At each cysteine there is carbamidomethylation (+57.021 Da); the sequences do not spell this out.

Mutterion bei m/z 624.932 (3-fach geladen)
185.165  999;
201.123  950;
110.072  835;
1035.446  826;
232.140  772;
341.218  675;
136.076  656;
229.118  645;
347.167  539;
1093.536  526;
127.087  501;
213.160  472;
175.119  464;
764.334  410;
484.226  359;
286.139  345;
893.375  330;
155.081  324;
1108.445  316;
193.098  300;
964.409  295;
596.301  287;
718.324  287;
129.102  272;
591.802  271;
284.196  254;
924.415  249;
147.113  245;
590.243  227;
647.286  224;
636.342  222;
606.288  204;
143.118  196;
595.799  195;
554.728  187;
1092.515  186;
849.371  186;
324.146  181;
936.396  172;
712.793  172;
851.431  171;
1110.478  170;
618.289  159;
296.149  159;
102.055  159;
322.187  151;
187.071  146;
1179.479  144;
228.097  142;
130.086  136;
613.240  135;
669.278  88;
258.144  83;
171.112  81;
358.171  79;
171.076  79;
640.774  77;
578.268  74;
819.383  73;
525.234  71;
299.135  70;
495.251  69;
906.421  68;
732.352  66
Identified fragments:
- y1+, 175.119
- y2+, 232.140
- y3+, 347.167
- y4+, 484.226
- y5+, 647.286
- y5++, 324.146
- y6+, 718.324
- y7+, 849.371
- y8+, 936.396
- y10+, 1108.445
- y10++, 554.728
- y11+, 1179.479
- y11++, 590.243
- y12++, 640.774
- y13++, 669.278
- y14++, 712.793
- b2+, 229.118
- b3+, 286.139
- a2+, 201.123
- a3+, 258.144
- int. EG, 187.071
- imm E, 102.055
- imm H, 110.072
- imm Y, 136.076
Interpretation: VEGYSGTAGDSMAYHN[Deamidated]GR
Certainty: 0.99
PTMs: deamidation on N16
Molecular formula: C77H113N23O30S
Share of listed intensity explained: 45%
Backbone bonds with an ion: 15 of 17
Source protein: Tenascin (TNC, P24821)
Observed mass: 1871.774 Da
Order not fixed by the main ion series: V1-E2, G9-D10

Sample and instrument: Taxon: Homo sapiens. Recorded for this sample: material: tumor tissue; clinical group: papillary craniopharyngioma. Digested with trypsin. Fragmentation was carried out by HCD, with Q Exactive Plus as the instrument.